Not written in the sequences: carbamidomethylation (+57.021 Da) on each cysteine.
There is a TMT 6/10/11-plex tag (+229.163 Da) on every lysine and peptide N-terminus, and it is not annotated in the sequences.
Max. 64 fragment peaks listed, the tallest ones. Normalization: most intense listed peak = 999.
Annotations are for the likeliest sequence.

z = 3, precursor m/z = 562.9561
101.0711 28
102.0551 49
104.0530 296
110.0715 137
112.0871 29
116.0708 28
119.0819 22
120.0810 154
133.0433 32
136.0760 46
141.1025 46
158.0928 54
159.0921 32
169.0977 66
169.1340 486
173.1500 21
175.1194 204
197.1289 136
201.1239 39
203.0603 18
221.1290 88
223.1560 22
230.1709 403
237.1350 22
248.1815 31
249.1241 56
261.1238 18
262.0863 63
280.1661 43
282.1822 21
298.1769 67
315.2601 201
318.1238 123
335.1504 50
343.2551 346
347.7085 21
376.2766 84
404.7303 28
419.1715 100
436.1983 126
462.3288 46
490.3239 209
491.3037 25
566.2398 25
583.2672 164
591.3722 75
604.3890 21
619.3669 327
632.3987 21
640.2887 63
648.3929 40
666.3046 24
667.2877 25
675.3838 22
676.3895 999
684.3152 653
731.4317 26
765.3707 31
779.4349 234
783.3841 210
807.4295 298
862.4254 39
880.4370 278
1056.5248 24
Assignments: 175.1194 = y(1); 335.1504 = y(2); 436.1983 = y(3); 583.2672 = y(4); 684.3152 = y(5); 783.3841 = y(6); 880.4370 = y(7); 343.2551 = b(1); 490.3239 = b(2); 619.3669 = b(3); 676.3895 = b(4); 807.4295 = b(5); 158.0928 = y(1)-NH3; 318.1238 = y(2)-NH3; 419.1715 = y(3)-NH3; 566.2398 = y(4)-NH3; 666.3046 = y(5)-H2O; 667.2877 = y(5)-NH3; 765.3707 = y(6)-H2O; 862.4254 = y(7)-H2O; 315.2601 = a(1); 462.3288 = a(2); 591.3722 = a(3); 648.3929 = a(4); 779.4349 = a(5); 169.1340 = internal PV-CO; 197.1289 = internal PV; 201.1239 = internal VT; 221.1290 = internal TF-CO; 249.1241 = internal TF; 262.0863 = internal TC; 280.1661 = internal PVT-H2O; 298.1769 = internal PVT; 102.0551 = imm(E); 104.0530 = imm(M); 112.0871 = imm(R-NH3); 120.0810 = imm(F); 133.0433 = imm(C(cam)); 230.1709 = intact tag
Rank 1: IFEGMPVTFTCR, probability 0.99
PTMs: only the fixed ones
Chemical formula: C73[13C]4H120N17[15N]O20S2
Precursor mass error: -0.4 ppm
Explained intensity: 88%
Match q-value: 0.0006
Source protein: Palladin (PALLD, Q8WX93)
Location: 1012-1023
Species: Homo sapiens
Neutral mass: 1685.846 Da

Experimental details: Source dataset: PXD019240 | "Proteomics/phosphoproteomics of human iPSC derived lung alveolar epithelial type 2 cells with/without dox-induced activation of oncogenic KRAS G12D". This one is from Homo sapiens. Sample details: strain: iPSC line with NKX2-1 GFP and SFTPC tdTomato reporters; material: iPSC-derived alveolar epithelial type 2 cells; genotype: doxycycline-inducible KRAS G12D in AAVS1; extract: whole proteome; tmt mix: doxycycline vs vehicle. The peptides come from proteins digested with trypsin. The experiment used Q Exactive HF-X as its mass spectrometer. Multiply charged fragments may be listed at their singly charged m/z, since the data were charge-deconvoluted.